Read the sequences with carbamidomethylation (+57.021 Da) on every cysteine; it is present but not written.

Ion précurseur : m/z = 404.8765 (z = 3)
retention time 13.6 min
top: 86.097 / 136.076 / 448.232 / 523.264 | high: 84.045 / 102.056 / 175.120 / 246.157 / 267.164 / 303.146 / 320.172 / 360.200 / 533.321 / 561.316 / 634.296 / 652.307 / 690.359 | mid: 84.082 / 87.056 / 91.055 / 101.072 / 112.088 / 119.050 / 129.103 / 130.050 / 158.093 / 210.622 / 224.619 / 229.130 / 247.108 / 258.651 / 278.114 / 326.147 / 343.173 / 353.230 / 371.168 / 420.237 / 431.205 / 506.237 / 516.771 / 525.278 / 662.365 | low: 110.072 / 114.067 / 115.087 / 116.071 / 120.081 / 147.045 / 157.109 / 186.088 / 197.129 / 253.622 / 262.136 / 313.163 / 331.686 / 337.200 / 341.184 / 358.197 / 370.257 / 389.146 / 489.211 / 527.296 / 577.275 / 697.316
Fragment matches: y1+ 175.120, y2+ 246.157, y3+ 360.200, y4+ 523.264, y4++ 262.136, y5+ 652.307, y8++ 525.278, b2+ 320.172, b3+ 448.232, b3++ 224.619, b4+ 561.316, b5+ 690.359, y1-H2O+ 157.109, y1-NH3+ 158.093, y2-NH3+ 229.130, y3-NH3+ 343.173, y4-NH3+ 506.237, y4-NH3++ 253.622, y5-H2O+ 634.296, y8-NH3++ 516.771, b2-NH3+ 303.146, b3-NH3+ 431.205, a3+ 420.237, a4+ 533.321, a5+ 662.365, internal NA 186.088, internal YN 278.114, internal RQLE 527.296, imm. E-H2O 84.045, imm. L/I 86.097, imm. N 87.056, imm. Q 101.072, imm. E 102.056, imm. R-NH3 112.088, imm. Y 136.076
Candidate: YRQLEYNAR
Chance of being right: 99%
Alternatives: none close
Modifications: none
Calculated mass: 1211.6047 Da
Mass error: +2.4 ppm
Bond coverage: 8 of 8
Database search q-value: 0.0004
Protein match: Plakophilin-1 (PKP1, Q13835)
Protein positions: 494-502
Measured neutral mass: 1211.608 Da
Order not shown by the fragments: none

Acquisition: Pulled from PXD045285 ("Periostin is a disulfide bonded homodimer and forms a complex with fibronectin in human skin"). Species of origin: Homo sapiens. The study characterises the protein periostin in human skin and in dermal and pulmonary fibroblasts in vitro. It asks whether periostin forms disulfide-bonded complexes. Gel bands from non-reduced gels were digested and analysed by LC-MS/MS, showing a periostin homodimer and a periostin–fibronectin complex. Proteolysis was carried out with trypsin. For these measurements the instrument was Orbitrap Eclipse and fragmentation was done by HCD.